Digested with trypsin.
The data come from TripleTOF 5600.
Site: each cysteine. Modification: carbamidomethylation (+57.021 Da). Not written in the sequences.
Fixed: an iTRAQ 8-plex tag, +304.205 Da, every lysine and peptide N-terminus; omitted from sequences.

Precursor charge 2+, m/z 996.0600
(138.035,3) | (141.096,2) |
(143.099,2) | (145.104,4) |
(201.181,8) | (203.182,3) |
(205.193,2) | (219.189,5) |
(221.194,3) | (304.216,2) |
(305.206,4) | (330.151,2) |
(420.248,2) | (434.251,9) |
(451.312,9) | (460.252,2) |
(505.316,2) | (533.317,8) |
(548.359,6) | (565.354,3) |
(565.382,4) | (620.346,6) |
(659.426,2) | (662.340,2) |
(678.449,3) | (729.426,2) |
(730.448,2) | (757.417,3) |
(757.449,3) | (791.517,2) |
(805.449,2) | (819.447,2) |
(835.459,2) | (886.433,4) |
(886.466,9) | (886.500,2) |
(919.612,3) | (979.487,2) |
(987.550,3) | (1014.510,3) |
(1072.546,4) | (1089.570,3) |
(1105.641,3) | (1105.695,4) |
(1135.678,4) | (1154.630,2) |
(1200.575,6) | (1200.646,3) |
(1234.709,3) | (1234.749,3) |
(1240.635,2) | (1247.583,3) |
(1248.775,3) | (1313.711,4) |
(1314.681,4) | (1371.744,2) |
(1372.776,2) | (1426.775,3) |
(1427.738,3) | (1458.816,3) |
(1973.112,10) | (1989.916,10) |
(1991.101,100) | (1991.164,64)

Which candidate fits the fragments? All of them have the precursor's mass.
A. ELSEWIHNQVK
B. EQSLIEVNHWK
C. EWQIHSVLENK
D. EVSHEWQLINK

Answer: D (EVSHEWQLINK). Matched b and y ions stand at 3 for A, 3 for B, 5 for C and 15 for D.

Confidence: 0.99
Annotation:
y1 451.312
y2 565.354
y3 678.449
y4 791.517
y6 1105.641
y7 1234.709
y8 1371.744
y9 1458.816
b1 434.251
b2 533.317
b3 620.346
b4 757.417
b5 886.466
b6 1072.546
b7 1200.575
b9 1426.775
a2 505.316
precursor-NH3^2 987.550
precursor 1991.101